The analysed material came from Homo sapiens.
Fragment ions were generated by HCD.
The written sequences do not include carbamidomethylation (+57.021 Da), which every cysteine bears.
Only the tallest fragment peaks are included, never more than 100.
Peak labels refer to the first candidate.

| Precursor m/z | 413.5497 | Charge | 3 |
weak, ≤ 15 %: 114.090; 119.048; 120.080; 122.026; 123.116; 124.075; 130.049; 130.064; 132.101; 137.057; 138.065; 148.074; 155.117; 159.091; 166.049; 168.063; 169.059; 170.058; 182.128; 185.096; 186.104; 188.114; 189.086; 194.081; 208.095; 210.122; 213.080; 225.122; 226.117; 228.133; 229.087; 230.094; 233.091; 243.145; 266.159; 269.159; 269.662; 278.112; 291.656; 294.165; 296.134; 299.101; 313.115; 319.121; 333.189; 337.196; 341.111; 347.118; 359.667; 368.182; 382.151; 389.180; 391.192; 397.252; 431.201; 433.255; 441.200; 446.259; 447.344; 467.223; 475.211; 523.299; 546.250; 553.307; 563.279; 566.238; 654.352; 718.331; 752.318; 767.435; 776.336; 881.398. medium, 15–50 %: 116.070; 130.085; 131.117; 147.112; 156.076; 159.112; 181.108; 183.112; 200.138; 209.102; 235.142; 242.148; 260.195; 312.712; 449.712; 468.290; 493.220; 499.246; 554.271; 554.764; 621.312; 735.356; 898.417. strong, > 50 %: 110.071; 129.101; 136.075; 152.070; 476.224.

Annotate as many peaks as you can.
- y_1 +K, 147.112
- y_2 +W, 333.189
- y_3 +C, 493.220
- y_4 +K, 621.312
- y_5 +N, 735.356
- y_5++, 368.182
- y_6 +Y, 898.417
- y_6++, 449.712
- y_7++ +V, 499.246
- y_8++ +Q, 563.279
- b_2 +LQ, 242.148
- y_1-H2O, 129.101
- y_1-NH3, 130.085
- y_3-H2O, 475.211
- y_5-NH3, 718.331
- y_5-NH3++, 359.667
- y_6-NH3, 881.398
- y_6-NH3++, 441.200
- y_8-NH3++, 554.764
- b_2-NH3, 225.122
- int QVY, 391.192
- int YNKC, 566.238
- imm(Y), 136.075
- imm(W), 159.091

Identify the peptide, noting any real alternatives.
LQVYNKCWK
Confidence: very strong

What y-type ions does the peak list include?
y1, y2, y3, y4, y5, y6, y7 and y8.

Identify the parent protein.
CD59 glycoprotein (CD59, P13987), residues 58 to 66.

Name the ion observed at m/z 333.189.
That's y_2 at m/z 333.189, in other words the last 2 residues (WK), charge 1+.

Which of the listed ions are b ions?
b2.